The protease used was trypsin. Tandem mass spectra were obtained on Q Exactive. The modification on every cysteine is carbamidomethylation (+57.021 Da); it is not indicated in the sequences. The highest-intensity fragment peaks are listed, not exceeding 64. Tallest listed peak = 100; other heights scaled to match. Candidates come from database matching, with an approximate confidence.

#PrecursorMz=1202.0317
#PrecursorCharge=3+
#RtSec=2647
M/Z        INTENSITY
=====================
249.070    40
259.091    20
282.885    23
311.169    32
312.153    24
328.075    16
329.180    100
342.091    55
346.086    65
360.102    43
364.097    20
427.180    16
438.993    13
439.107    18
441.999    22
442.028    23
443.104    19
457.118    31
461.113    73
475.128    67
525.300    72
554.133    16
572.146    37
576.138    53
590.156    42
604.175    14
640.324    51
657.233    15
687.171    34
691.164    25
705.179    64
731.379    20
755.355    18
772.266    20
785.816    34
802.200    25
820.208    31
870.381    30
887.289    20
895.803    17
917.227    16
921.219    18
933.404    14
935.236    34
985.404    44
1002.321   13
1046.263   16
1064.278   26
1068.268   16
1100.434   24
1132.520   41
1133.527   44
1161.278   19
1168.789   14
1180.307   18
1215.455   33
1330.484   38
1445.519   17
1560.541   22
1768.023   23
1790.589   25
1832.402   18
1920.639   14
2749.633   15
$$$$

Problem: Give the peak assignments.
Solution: 249.070 = y2, 259.091 = int(EE), 311.169 = b3-H2O, 312.153 = b3-NH3, 329.180 = b3, 342.091 = int(DDE-H2O), 346.086 = y3-H2O, 360.102 = int(DDE), 364.097 = y3, 427.180 = b8-NH3++, 461.113 = int(DDDD), 475.128 = y4-H2O, 525.300 = b5, 590.156 = y5-H2O, 640.324 = b6, 657.233 = b12-NH3++, 705.179 = y6-H2O, 755.355 = b7, 772.266 = b14-NH3++, 820.208 = y7-H2O, 870.381 = b8, 887.289 = b16-NH3++, 895.803 = b16++, 935.236 = y8-H2O, 985.404 = b9, 1068.268 = y9, 1100.434 = b10, 1215.455 = b11, 1330.484 = b12, 1445.519 = b13, 1560.541 = b14, 1790.589 = b16

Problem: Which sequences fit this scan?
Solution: KAEPVDDDDDDDDDDDEEEDDEDDDDDEDDD 99%

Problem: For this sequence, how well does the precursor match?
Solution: The computed m/z is 1202.0357; the error is therefore -3.3 ppm.